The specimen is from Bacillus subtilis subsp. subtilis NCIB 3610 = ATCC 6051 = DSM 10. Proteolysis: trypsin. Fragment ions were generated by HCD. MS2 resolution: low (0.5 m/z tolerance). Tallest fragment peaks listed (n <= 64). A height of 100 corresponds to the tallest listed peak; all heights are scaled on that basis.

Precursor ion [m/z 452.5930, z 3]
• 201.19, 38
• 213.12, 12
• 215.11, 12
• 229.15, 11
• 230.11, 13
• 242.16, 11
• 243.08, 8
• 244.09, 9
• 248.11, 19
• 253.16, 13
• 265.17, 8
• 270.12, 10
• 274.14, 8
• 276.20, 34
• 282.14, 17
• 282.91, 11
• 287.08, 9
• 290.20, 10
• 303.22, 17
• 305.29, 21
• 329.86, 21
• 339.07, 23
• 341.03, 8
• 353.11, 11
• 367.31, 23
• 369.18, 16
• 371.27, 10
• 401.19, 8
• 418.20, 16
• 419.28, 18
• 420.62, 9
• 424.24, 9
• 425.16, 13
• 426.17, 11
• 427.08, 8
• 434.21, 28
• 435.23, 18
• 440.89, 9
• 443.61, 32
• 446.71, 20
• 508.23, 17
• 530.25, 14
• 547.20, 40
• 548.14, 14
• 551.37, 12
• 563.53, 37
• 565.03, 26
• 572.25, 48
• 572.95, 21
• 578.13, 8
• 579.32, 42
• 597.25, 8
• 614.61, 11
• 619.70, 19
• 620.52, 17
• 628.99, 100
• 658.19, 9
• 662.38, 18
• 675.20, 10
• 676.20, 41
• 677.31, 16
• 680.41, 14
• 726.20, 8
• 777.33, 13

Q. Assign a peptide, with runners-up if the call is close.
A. VIRPLTEEDRK, 99%

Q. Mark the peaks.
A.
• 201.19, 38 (?)
• 213.12, 12 (b2)
• 215.11, 12 (?)
• 229.15, 11 (?)
• 230.11, 13 (?)
• 242.16, 11 (?)
• 243.08, 8 (?)
• 244.09, 9 (?)
• 248.11, 19 (?)
• 253.16, 13 (?)
• 265.17, 8 (y4-H2O^2)
• 270.12, 10 (?)
• 274.14, 8 (y4^2)
• 276.20, 34 (?)
• 282.14, 17 (?)
• 282.91, 11 (?)
• 287.08, 9 (?)
• 290.20, 10 (b5^2)
• 303.22, 17 (y2)
• 305.29, 21 (?)
• 329.86, 21 (?)
• 339.07, 23 (?)
• 341.03, 8 (?)
• 353.11, 11 (?)
• 367.31, 23 (?)
• 369.18, 16 (b3)
• 371.27, 10 (?)
• 401.19, 8 (?)
• 418.20, 16 (y3)
• 419.28, 18 (?)
• 420.62, 9 (?)
• 424.24, 9 (?)
• 425.16, 13 (?)
• 426.17, 11 (?)
• 427.08, 8 (?)
• 434.21, 28 (?)
• 435.23, 18 (?)
• 440.89, 9 (?)
• 443.61, 32 (?)
• 446.71, 20 (prec-H2O^3)
• 508.23, 17 (?)
• 530.25, 14 (?)
• 547.20, 40 (y4)
• 548.14, 14 (y4 iso1)
• 551.37, 12 (?)
• 563.53, 37 (?)
• 565.03, 26 (?)
• 572.25, 48 (y9^2)
• 572.95, 21 (?)
• 578.13, 8 (?)
• 579.32, 42 (b5)
• 597.25, 8 (?)
• 614.61, 11 (?)
• 619.70, 19 (?)
• 620.52, 17 (?)
• 628.99, 100 (y10^2)
• 658.19, 9 (?)
• 662.38, 18 (?)
• 675.20, 10 (?)
• 676.20, 41 (y5)
• 677.31, 16 (y5 iso1)
• 680.41, 14 (b6)
• 726.20, 8 (?)
• 777.33, 13 (y6)

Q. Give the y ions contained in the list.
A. y2, y3, y4, y5, y6, y9 and y10.

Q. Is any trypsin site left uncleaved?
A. 1 (after R10).